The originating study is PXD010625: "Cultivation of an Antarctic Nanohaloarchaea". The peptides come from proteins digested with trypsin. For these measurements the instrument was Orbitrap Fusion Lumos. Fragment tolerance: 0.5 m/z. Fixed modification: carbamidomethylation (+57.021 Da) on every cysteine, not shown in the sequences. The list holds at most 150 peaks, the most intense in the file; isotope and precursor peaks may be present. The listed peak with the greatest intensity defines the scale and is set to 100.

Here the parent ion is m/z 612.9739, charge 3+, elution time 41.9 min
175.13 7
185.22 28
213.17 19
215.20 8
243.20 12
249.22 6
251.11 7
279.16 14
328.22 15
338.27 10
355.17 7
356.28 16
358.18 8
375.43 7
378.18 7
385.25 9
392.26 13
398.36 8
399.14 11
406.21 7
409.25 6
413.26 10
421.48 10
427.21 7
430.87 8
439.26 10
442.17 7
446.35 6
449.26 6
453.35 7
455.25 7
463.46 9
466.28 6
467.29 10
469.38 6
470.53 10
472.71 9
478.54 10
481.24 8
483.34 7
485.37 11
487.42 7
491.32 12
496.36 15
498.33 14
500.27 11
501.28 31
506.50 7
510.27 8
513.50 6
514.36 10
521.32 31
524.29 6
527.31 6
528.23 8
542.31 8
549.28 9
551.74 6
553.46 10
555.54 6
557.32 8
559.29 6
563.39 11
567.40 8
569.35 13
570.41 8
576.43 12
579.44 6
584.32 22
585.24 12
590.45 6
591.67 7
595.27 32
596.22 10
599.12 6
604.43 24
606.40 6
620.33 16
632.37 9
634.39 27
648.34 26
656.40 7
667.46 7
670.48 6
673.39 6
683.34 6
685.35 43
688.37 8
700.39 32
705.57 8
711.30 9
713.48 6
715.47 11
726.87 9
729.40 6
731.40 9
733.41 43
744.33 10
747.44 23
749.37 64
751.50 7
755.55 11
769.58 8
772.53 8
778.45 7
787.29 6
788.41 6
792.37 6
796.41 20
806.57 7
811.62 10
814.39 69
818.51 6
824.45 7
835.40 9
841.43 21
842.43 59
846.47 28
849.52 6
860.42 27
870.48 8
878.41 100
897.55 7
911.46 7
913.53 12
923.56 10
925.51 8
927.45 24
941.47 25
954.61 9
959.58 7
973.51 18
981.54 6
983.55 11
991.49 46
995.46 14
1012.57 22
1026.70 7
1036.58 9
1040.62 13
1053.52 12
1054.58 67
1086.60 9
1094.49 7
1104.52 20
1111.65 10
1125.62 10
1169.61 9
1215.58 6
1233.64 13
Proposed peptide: IVDYLELLETM[Oxidation]YYR
Confidence in the match: 99%
Molecular formula: C85H129N17O26S | Calculated monoisotopic mass: 1835.9015 Da | Precursor error: -0.9 ppm | Explained intensity: 29% | Bonds covered: 12 of 13 | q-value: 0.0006 | Residues whose order the peaks leave open: I1-V2
Explained peaks: 878.41 y_6, 749.37 y_5, 991.49 y_7, 733.41 b_6, 595.27 b_10++, 501.28 y_3, 846.47 b_7, 185.22 a_2, 860.42 y_6-H2O, 648.34 y_4, 604.43 b_5, 1104.52 y_8, 213.17 b_2, 328.22 b_3, 496.36 y_7++, 1233.64 y_9, 491.32 b_4, 755.55 y_11++, 338.27 y_2, 731.40 y_5-H2O, 959.58 b_8, 175.13 y_1, 1215.58 y_9-H2O